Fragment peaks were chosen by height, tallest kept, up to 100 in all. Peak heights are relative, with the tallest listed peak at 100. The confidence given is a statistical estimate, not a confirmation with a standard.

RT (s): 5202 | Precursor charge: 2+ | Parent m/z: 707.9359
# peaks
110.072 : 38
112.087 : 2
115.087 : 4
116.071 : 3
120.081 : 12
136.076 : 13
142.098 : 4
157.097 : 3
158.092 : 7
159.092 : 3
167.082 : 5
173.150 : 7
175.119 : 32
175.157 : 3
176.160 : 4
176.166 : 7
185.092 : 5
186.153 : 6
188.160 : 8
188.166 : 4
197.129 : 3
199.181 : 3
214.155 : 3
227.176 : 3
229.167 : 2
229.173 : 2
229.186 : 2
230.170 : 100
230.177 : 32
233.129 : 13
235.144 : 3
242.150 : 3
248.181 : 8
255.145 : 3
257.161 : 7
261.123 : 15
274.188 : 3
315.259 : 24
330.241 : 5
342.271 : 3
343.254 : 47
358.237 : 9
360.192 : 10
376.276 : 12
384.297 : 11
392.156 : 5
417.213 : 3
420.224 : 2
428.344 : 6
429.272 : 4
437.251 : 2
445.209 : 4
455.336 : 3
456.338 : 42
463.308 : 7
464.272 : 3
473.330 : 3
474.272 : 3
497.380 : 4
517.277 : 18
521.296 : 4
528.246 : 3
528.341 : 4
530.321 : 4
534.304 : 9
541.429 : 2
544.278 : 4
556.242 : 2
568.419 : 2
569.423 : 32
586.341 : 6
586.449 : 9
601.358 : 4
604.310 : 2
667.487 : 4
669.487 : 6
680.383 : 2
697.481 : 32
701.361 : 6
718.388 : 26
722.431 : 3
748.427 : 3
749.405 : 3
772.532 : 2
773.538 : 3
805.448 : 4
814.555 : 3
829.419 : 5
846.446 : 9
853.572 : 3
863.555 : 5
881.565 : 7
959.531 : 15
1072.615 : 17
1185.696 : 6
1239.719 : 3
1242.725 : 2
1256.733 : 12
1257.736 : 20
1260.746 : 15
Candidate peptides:
1. (tmt)-LLLQPSPYVR: secure, 99%
PTMs: a TMT 6/10/11-plex tag on the N-terminus
Molecular formula: C64[13C]4H112N15[15N]O16
Theoretical neutral mass: 1413.8547 Da
Precursor error: +1.8 ppm
Matched intensity: 61%
Bonds covered: 8 of 9
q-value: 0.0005
Species: Homo sapiens
Stretches of unproven order: P5-S6
Annotation: 112.087 is imm R-NH3; 136.076 is imm Y; 157.097 is internal-PS-CO; 158.092 is y1-NH3+; 167.082 is internal-PS-H2O; 175.119 is y1+; 185.092 is internal-PS; 199.181 is internal-LL-CO; 214.155 is internal-LQ-CO; 227.176 is internal-LL; 230.170 is cleaved tag; 233.129 is internal-PY-CO; 242.150 is internal-LQ; 257.161 is y2-NH3+; 261.123 is internal-PY; 274.188 is y2+; 315.259 is a1+; 343.254 is b1+; 360.192 is internal-PYV; 420.224 is y3-NH3+; 428.344 is a2+; 437.251 is y3+; 445.209 is internal-PSPY; 456.338 is b2+; 517.277 is y4-NH3+; 534.304 is y4+; 541.429 is a3+; 544.278 is internal-PSPYV; 569.423 is b3+; 604.310 is y5-NH3+; 669.487 is a4+; 697.481 is b4+; 701.361 is y6-NH3+; 718.388 is y6+; 829.419 is y7-NH3+; 846.446 is y7+; 853.572 is a6+; 863.555 is b6-H2O+; 881.565 is b6+; 959.531 is y8+; 1072.615 is y9+

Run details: The sample derives from Homo sapiens. Sample details: run type: fraction series; material: cells; fraction: 7. Protease used: trypsin. Fragmentation: HCD; instrument: Q Exactive HF.